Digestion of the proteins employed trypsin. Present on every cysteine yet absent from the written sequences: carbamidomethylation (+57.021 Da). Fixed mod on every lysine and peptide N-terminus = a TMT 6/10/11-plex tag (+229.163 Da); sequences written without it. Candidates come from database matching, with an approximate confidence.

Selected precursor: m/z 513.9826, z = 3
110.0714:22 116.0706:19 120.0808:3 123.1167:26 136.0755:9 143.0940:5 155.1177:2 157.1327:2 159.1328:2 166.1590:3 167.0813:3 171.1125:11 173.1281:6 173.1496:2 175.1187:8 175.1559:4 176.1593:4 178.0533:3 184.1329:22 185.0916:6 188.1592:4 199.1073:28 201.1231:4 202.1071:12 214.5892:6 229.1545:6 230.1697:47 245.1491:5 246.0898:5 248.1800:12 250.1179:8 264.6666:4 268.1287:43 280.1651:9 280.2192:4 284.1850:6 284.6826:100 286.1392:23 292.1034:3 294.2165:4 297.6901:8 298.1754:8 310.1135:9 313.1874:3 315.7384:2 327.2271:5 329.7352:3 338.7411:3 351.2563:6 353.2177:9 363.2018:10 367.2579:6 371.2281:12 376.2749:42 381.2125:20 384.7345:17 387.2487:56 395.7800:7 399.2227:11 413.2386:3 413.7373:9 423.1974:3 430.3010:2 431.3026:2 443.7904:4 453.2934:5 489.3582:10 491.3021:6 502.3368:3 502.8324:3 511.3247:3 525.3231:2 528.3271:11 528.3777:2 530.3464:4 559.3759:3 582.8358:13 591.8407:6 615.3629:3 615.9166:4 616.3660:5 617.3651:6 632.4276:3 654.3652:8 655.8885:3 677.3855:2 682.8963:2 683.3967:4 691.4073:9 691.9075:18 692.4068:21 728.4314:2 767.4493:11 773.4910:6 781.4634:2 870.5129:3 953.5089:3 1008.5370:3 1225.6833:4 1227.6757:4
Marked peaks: y1 +K = 376.27 | y2 +D = 491.30 | y3 +Y = 654.37 | y4 +L = 767.45 | y6 +AD = 953.51 | b1^2 +K = 294.22 | b2^2 +A = 329.74 | b3 +D = 773.49 | b3^2 = 387.25 | b4^2 +L = 443.79 | b5^2 +Y = 525.32 | b6^2 +D = 582.84 | imm. Y = 136.08 | intact tag = 230.17
Top candidate: KADLYDK, 99%
Elemental formula: C62[13C]12H121N12[15N]3O19 | Calculated mass: 1538.9277 Da | Error: -1.1 ppm | Explained intensity: 22%